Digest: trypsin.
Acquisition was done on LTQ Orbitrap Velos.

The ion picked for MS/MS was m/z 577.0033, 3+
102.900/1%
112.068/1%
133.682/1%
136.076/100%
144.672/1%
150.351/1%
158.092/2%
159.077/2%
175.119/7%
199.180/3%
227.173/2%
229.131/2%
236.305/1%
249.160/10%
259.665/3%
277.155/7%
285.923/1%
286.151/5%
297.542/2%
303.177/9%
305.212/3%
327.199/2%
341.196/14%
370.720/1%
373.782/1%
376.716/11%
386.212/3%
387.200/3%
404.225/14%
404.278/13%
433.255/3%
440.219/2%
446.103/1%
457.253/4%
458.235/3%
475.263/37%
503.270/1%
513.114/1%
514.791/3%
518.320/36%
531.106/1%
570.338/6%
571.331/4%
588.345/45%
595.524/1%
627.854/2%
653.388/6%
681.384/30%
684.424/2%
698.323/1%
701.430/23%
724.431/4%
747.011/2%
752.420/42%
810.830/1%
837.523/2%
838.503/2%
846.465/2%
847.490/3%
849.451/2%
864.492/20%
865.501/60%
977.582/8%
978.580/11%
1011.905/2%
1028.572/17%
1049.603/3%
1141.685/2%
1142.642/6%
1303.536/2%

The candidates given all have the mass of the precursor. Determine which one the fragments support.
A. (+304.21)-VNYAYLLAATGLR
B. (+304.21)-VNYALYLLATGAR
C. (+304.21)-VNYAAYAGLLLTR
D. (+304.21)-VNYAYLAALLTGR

Answer: B
Count the b and y ions that match: 9 for A, 14 for B, 6 for C and 8 for D.

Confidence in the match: 99%
Peak identities:
| m/z | ion |
|---|---|
| 136.076 | imm(Y) |
| 158.092 | y1-NH3+ |
| 159.077 | int. TG |
| 175.119 | y1+ |
| 199.180 | int. LL-CO |
| 227.173 | int. LL |
| 229.131 | y2-NH3+ |
| 249.160 | int. LY-CO |
| 277.155 | int. LY |
| 286.151 | y3-NH3+ |
| 303.177 | y3+ |
| 305.212 | cleaved tag |
| 386.212 | y4-H2O+ |
| 387.200 | y4-NH3+ |
| 404.225 | y4+ |
| 404.278 | b1+ |
| 457.253 | y5-H2O+ |
| 458.235 | y5-NH3+ |
| 475.263 | y5+ |
| 518.320 | b2+ |
| 570.338 | y6-H2O+ |
| 571.331 | parent-NH3+++ |
| 588.345 | y6+ |
| 653.388 | a3+ |
| 681.384 | b3+ |
| 701.430 | y7+ |
| 724.431 | a4+ |
| 752.420 | b4+ |
| 847.490 | b5-H2O+ |
| 864.492 | y8+ |
| 865.501 | b5+ |
| 977.582 | y9+ |
| 1028.572 | b6+ |